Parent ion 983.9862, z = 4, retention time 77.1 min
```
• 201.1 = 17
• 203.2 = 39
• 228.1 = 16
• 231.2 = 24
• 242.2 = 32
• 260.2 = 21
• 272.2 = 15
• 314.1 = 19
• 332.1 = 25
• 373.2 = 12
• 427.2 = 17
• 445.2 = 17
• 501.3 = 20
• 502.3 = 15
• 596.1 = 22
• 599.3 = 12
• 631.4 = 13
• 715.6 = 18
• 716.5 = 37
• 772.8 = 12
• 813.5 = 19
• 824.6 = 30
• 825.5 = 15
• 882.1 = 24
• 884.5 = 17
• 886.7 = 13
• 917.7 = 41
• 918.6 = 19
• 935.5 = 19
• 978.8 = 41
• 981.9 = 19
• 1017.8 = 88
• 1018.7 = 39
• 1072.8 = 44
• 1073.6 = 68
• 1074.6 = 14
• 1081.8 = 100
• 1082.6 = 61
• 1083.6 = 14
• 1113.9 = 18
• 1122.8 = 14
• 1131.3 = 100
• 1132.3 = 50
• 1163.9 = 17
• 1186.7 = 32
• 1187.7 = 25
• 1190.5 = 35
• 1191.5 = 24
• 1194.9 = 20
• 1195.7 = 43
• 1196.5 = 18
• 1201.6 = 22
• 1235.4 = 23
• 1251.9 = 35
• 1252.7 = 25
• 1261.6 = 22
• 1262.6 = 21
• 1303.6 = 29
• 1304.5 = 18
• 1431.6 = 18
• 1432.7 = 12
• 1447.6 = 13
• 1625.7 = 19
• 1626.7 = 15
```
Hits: {"MVTLMQEKNDLQLQVQAEADSLADAEERC(cam)DQLIK": "99%"}
Calculated monoisotopic mass: 3931.8966 Da; Explained intensity: 56%; Cleavages seen: 18 of 33; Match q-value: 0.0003; Protein match: Myosin-1 (MYH1, P12882); Species: Homo sapiens
Peak labels:
- y2, 260.2
- y3, 373.2
- y4, 501.3
- y10, 1261.6
- y10 2+, 631.4
- y12, 1447.6
- y14 2+, 824.6
- y15 2+, 882.1
- y16 2+, 917.7
- y17 2+, 981.9
- y18 2+, 1017.8
- y19 2+, 1081.8
- y20 2+, 1131.3
- y21 2+, 1194.9
- y22 2+, 1251.9
- y31 3+, 1201.6
- b2, 231.2
- b3, 332.1
- b4, 445.2
- b11, 1303.6
- b12, 1431.6
- b12 2+, 716.5
- b13 2+, 772.8
- b15 2+, 886.7
- y2-H2O, 242.2
- y5-NH3, 599.3
- b3-H2O, 314.1
- b4-H2O, 427.2
- a2, 203.2
- b10 2+ or y9 2+, 596.1
- y9 or b10, 1190.5
- y10 isotope, 1262.6
- b11 isotope, 1304.5
- b12 isotope, 1432.7

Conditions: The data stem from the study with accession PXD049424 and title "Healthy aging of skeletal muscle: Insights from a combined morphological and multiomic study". The analysed material came from Homo sapiens. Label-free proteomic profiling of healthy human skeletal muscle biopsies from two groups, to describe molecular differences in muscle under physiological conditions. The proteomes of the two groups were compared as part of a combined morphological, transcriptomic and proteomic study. The sample: material: skeletal muscle biopsy; clinical group: healthy (no neuromuscular disorder); extract: whole tissue protein lysate, tryptic digest. Proteins were proteolysed with trypsin. The instrument was Orbitrap Fusion Lumos, and the fragmentation method was HCD. Expect fragment mass errors of up to 0.5 m/z.